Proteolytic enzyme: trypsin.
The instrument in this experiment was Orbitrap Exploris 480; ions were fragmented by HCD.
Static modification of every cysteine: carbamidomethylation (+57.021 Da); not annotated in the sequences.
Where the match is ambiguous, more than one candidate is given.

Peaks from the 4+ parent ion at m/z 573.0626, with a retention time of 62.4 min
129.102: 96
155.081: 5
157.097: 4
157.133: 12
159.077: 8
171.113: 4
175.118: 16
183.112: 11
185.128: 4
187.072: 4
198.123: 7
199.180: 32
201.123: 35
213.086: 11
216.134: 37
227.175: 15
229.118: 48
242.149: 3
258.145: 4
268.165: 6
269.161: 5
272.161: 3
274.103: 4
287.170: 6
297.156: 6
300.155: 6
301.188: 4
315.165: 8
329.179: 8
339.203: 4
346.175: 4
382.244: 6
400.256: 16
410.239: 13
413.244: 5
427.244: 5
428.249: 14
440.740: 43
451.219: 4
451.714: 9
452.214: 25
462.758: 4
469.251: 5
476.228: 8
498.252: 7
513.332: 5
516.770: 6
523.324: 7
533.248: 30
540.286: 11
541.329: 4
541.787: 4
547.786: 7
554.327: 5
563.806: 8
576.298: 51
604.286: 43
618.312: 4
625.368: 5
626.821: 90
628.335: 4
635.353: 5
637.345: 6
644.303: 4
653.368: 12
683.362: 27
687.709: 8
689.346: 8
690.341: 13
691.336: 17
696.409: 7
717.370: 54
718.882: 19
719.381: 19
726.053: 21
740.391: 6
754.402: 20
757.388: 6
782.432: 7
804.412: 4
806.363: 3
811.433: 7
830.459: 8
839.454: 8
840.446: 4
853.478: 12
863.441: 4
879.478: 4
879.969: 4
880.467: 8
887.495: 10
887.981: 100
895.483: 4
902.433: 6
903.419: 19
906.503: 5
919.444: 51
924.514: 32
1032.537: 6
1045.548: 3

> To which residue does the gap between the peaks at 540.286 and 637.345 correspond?
gap=97.059; residue=proline (P); residue mass=97.053

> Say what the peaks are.
175.118 -> y1+; 540.286 -> y4+; 637.345 -> y5+; 880.467 -> y7+; 440.740 -> y7++; 498.252 -> y8++; 547.786 -> y9++; 576.298 -> y10++; 626.821 -> y11++; 683.362 -> y12++; 718.882 -> y13++; 754.402 -> y14++; 839.454 -> y16++; 887.981 -> y17++; 687.709 -> y20+++; 726.053 -> y21+++; 229.118 -> b2+; 300.155 -> b3+; 258.145 -> b5++; 782.432 -> b8+; 853.478 -> b9+; 427.244 -> b9++; 924.514 -> b10+; 462.758 -> b10++; 863.441 -> y7-NH3+; 618.312 -> y11-NH3++; 830.459 -> y16-H2O++; 906.503 -> b10-H2O+; 740.391 -> b16-NH3++; 201.123 -> a2+; 272.161 -> a3+; 129.102 -> int. GV-CO; 155.081 -> int. PG; 157.097 -> int. GV; 157.133 -> int. IA-CO; 159.077 -> int. AS; 171.113 -> int. GI; 185.128 -> int. IA; 187.072 -> int. DA; 198.123 -> int. SK-H2O; 216.134 -> int. SK; 242.149 -> int. GIA; 268.165 -> int. PGI; 269.161 -> int. ASK-H2O; 274.103 -> int. DAS; 287.170 -> int. ASK; 339.203 -> int. PGIA; 410.239 -> int. PGIAA; 523.324 -> int. PGIAAI; 719.381 -> y13++ isotope

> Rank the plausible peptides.
#1 IDASKPGIAAITGVDSRPEHVR (99%)